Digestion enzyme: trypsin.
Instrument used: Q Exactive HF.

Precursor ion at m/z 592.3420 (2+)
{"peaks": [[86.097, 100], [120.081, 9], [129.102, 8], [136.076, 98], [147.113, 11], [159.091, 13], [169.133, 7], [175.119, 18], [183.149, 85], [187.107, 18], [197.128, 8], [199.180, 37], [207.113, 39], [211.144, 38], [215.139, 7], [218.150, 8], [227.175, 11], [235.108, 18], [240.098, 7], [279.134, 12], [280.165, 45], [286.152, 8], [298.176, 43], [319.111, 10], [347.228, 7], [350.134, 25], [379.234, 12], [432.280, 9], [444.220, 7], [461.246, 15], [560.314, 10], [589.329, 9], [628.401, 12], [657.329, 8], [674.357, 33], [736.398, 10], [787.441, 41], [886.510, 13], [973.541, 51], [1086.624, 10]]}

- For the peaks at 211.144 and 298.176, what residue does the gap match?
  The match is serine (S): gap 87.032, residue mass 87.032.

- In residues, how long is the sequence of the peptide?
  A total of 11 residues.

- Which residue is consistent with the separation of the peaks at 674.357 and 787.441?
  Subtraction gives 113.084, which matches the residue mass of leucine or isoleucine (L/I) (113.084).

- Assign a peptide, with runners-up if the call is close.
  PLSVINVSAQR (firm)

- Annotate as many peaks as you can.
  86.097 Imm-L/I; 183.149 a2; 973.541 y9; 280.165 b3-H2O; 298.176 b3; 787.441 y7; 211.144 b2; 674.357 y6; 175.119 y1; 187.107 internal SV; 461.246 y4; 886.510 y8; 379.234 b4-H2O; 560.314 y5; 1086.624 y10; 286.152 y2-NH3; 657.329 y6-NH3; 444.220 y4-NH3

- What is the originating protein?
  Small ribosomal subunit protein eS17B (RPS17B, P14127), residues 118 to 128 (shared; other genes: 1).

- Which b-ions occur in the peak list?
  b2 and b3.

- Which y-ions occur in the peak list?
  y1, y4, y5, y6, y7, y8, y9 and y10.